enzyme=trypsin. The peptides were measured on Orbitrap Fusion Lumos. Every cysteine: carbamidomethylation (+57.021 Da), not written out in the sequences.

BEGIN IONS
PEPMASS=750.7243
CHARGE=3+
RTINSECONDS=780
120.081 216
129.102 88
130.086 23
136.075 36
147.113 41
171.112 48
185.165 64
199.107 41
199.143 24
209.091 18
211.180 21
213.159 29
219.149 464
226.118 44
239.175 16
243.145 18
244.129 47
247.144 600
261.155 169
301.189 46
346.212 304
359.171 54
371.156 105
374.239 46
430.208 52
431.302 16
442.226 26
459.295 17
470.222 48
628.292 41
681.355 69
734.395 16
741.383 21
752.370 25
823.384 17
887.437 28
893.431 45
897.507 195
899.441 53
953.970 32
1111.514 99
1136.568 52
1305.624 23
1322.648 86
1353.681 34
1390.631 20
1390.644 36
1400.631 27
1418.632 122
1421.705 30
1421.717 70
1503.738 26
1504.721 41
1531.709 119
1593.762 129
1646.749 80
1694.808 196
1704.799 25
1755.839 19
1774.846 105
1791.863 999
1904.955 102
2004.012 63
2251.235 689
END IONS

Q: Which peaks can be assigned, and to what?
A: 147.113 y1 +K | 261.155 y2 +N | 374.239 y3 +L | 681.355 y6 +GSY | 893.431 y8 +PD | 1136.568 y10 +SR | 1322.648 y11 +W | 1421.717 y12 +V | 1593.762 y14 +GD | 1694.808 y15 +T | 1791.863 y16 +P | 1904.955 y17 +L | 2004.012 y18 +V | 247.144 b2 +FV | 346.212 b3 +V | 459.295 b4 +L | 129.102 y1-H2O | 130.086 y1-NH3 | 243.145 y2-H2O | 244.129 y2-NH3 | 1305.624 y11-NH3 | 1774.846 y16-NH3 | 887.437 y16-H2O 2+ | 219.149 a2 | 431.302 a4 | 171.112 int(PT-CO) | 185.165 int(VL-CO) | 199.107 int(PT) | 199.143 int(VV) | 213.159 int(VL) | 371.156 int(PTGD) | 470.222 int(PTGDV) | 120.081 immonium F | 136.075 immonium Y

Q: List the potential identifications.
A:
  FVVLPTGDVWSRPDGSYLNK [secure, 99%]

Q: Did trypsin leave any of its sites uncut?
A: The peptide contains none.

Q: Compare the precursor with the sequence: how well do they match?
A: Referenced to the computed m/z of 750.7233, the error is +1.3 ppm.

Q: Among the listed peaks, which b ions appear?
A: b2, b3 and b4.

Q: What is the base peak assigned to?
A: m/z 1791.863 is assigned as y16, that is, the last 16 residues (PTGDVWSRPDGSYLNK), charge 1+.